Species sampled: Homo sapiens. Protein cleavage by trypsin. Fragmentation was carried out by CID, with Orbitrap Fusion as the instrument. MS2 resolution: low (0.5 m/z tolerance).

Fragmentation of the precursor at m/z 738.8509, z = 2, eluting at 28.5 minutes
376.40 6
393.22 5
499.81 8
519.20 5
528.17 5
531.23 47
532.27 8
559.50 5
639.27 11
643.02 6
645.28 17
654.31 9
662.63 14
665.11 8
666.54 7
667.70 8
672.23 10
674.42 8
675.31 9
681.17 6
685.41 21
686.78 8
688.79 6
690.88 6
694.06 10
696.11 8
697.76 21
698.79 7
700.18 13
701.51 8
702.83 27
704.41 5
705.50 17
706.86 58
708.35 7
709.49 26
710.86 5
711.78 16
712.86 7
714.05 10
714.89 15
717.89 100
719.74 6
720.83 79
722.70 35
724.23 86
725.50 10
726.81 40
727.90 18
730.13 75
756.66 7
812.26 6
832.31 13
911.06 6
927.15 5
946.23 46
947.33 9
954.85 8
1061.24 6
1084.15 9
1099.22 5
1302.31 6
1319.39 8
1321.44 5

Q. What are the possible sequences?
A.
1) [TMT6plex]-GEDNPNVESMR (confidence 0.90)

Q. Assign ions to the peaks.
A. y3 at 393.22; b3 at 531.23; b3 M+1 at 532.27; b4 at 645.28; b5-H2O at 724.23; precursor-H2O++ at 730.13; y7 at 832.31; y8 at 946.23; y8 M+1 at 947.33; y9 at 1061.24